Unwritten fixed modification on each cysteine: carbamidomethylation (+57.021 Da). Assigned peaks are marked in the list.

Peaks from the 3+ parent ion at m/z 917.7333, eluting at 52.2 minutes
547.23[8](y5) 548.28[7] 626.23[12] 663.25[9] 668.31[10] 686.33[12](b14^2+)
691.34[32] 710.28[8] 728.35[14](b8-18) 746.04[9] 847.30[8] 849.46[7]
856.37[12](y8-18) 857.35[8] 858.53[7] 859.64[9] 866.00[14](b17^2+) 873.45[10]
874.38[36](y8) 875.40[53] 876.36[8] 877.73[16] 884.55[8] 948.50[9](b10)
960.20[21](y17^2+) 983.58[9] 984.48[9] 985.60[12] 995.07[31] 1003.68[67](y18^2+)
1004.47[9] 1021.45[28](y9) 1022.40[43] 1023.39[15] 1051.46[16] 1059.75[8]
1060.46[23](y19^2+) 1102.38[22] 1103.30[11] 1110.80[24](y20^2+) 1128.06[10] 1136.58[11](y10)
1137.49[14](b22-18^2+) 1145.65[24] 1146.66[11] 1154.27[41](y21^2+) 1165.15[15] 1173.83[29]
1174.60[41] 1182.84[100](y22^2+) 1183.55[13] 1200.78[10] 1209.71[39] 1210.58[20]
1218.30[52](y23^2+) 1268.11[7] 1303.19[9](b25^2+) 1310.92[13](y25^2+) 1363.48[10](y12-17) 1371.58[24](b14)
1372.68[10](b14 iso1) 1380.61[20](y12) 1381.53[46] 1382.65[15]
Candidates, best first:
1) MGQAGSTISN[Deamidated]SHAQPFDFPDDSQNAK (35%)
2) MGQAGSTISNSHAQPFDFPDDSQN[Deamidated]AK (25%)
3) MGQAGSTISNSHAQPFDFPDDSQ[Deamidated]NAK (25%)
4) MGQAGSTISNSHAQ[Deamidated]PFDFPDDSQNAK (5%)
These differ only in where the modification sits.
Protein match: Gap junction alpha-1 protein (Gja1, P23242); Position in protein: 320-345; Organism: Mus musculus

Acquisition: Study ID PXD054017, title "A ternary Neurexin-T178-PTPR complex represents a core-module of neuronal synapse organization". Organisms in this study: Mus musculus and Rattus norvegicus. Experimental condition: material: brain membrane fraction; treatment: affinity purification with anti-NXPH3; method: Orbitrap Elite, CID top10. Cleavage enzyme: trypsin. For these spectra the fragmentation method was CID. The fragment scans are low resolution (about ±0.5 m/z).